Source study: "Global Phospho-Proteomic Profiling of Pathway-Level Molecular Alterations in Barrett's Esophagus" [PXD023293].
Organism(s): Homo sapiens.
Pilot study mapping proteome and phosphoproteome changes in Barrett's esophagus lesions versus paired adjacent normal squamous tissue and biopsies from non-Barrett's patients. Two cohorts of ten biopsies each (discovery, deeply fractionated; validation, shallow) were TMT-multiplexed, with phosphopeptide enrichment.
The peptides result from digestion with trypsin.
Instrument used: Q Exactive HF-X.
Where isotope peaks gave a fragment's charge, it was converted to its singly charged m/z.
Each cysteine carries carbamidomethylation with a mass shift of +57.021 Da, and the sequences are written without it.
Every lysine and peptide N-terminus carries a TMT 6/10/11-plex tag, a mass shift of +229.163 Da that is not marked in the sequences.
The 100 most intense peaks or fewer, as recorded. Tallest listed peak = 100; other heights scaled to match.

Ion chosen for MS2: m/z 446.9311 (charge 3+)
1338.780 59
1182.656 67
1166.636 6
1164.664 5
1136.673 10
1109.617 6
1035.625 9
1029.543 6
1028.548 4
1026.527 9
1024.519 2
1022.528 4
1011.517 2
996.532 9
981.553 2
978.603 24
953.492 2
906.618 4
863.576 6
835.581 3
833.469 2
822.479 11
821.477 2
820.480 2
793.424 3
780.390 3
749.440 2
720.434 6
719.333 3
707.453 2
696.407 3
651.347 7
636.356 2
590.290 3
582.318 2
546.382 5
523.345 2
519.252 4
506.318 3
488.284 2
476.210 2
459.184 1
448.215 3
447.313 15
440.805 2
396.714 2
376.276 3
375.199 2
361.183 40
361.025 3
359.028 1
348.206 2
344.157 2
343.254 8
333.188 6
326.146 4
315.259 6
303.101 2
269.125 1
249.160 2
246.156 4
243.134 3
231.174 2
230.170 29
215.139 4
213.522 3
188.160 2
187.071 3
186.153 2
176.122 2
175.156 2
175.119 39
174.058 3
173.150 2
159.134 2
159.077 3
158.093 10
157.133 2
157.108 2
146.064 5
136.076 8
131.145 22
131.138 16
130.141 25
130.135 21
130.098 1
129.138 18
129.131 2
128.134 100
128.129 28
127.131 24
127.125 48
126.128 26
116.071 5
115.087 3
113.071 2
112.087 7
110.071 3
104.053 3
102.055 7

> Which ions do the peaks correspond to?
102.055 Imm-E, 112.087 Imm-R-NH3, 126.128 reporter ion, 127.125 reporter ion, 127.131 reporter ion, 128.129 reporter ion, 128.134 reporter ion, 129.131 reporter ion, 129.138 reporter ion, 130.135 reporter ion, 130.141 reporter ion, 131.138 reporter ion, 131.145 reporter ion, 136.076 Imm-Y, 157.108 y1-H2O, 158.093 y1-NH3, 175.119 y1, 176.122 y1 isotope, 230.170 whole tag, 231.174 whole tag isotope, 315.259 a1, 343.254 b1, 344.157 y3-NH3, 361.183 y3, 459.184 y4-NH3, 476.210 y4, 506.318 b2, 636.356 internal-YKD, 833.469 y5, 835.581 a3, 863.576 b3, 978.603 b4, 996.532 y6, 1035.625 b5, 1136.673 a6, 1164.664 b6, 1338.780 precursor

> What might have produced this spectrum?
IYKDGER, 85%; LYKDGER, 10%
Leucine and isoleucine cannot be told apart here.

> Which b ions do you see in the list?
b1, b2, b3, b4, b5 and b6.

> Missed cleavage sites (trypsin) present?
1; cleavage was missed after K3.

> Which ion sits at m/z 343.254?
m/z 343.254 is assigned as b1, that is, the first residue (I), charge 1+.

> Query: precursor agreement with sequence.
Calc. m/z 446.9309, error +0.4 ppm.